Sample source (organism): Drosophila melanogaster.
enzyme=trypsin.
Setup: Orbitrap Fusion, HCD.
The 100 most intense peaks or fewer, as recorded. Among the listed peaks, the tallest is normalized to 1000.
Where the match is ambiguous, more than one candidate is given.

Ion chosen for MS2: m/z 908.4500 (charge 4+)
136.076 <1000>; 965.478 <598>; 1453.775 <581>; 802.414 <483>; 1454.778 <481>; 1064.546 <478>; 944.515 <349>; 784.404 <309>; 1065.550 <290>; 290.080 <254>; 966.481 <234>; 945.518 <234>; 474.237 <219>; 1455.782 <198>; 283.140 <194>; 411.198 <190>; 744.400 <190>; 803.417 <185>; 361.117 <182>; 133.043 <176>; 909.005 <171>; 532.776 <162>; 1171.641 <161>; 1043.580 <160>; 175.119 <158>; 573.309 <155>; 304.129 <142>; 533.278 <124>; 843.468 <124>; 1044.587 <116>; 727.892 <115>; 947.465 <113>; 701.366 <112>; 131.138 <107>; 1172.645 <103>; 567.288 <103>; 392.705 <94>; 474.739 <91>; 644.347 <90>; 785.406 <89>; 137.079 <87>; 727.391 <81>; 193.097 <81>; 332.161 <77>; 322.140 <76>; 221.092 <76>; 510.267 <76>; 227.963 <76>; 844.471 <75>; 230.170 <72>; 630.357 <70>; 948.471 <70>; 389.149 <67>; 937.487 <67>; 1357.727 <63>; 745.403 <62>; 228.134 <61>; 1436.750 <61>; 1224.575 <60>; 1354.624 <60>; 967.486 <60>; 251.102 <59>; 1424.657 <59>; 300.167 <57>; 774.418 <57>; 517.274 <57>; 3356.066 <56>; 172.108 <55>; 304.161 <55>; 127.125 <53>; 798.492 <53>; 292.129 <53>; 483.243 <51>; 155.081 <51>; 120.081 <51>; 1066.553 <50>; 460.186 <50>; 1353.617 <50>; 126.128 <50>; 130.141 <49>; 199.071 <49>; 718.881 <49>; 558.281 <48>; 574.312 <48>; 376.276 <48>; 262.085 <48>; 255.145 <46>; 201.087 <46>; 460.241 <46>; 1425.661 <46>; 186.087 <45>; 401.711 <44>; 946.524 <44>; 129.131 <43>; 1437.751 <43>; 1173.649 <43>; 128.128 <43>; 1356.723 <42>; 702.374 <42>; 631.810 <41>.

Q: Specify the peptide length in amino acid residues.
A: 31 amino acid residues.

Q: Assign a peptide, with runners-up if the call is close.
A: [TMT6plex]-VEDAGTYVC[Carbamidomethyl]EAVGYASYIPGQQVTVNLNVER [99%]

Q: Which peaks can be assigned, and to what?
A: 175.119 is y1 | 304.161 is y2 | 517.274 is y4 | 630.357 is y5 | 744.400 is y6 | 843.468 is y7 | 944.515 is y8 | 1043.580 is y9 | 1171.641 is y10 | 1356.723 is y12 | 1453.775 is y13 | 727.391 is y13++ | 573.309 is b3 | 644.347 is b4 | 701.366 is b5 | 802.414 is b6 | 965.478 is b7 | 1064.546 is b8 | 1224.575 is b9 | 1353.617 is b10 | 1424.657 is b11 | 1436.750 is y13-NH3 | 718.881 is y13-NH3++ | 784.404 is b6-H2O | 947.465 is b7-H2O | 774.418 is a6 | 937.487 is a7 | 155.081 is internal-PG | 186.087 is internal-GQ | 193.097 is internal-GY-CO | 201.087 is internal-EA | 221.092 is internal-GY | 228.134 is internal-QV | 251.102 is internal-SY | 262.085 is internal-C[Carbamidomethyl]E-CO | 283.140 is internal-PGQ | 290.080 is internal-C[Carbamidomethyl]E | 292.129 is internal-GYA | 304.129 is internal-GTY-H2O | 322.140 is internal-GTY | 361.117 is internal-C[Carbamidomethyl]EA | 389.149 is internal-VC[Carbamidomethyl]E | 411.198 is internal-PGQQ | 460.186 is internal-VC[Carbamidomethyl]EA | 510.267 is internal-PGQQV | 133.043 is C(cam) immonium | 136.076 is Y immonium | 230.170 is tag ion | 126.128 is reporter ion | 127.125 is reporter ion | 128.128 is reporter ion | 129.131 is reporter ion | 130.141 is reporter ion | 131.138 is reporter ion | 137.079 is Y immonium isotope | 574.312 is b3 isotope | 702.374 is b5 isotope | 727.892 is y13++ isotope | 745.403 is y6 isotope | 785.406 is b6-H2O isotope | 803.417 is b6 isotope | 844.471 is y7 isotope | 945.518 is y8 isotope | 946.524 is y8 2nd isotope | 948.471 is b7-H2O isotope | 966.481 is b7 isotope | 967.486 is b7 2nd isotope | 1044.587 is y9 isotope | 1065.550 is b8 isotope | 1066.553 is b8 2nd isotope | 1172.645 is y10 isotope | 1173.649 is y10 2nd isotope | 1354.624 is b10 isotope | 1357.727 is y12 isotope | 1425.661 is b11 isotope | 1437.751 is y13-NH3 isotope | 1454.778 is y13 isotope | 1455.782 is y13 2nd isotope

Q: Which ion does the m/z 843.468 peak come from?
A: m/z 843.468 = y7; the last 7 residues (VNLNVER), charge 1+.

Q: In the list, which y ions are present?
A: y1, y2, y4, y5, y6, y7, y8, y9, y10, y12 and y13.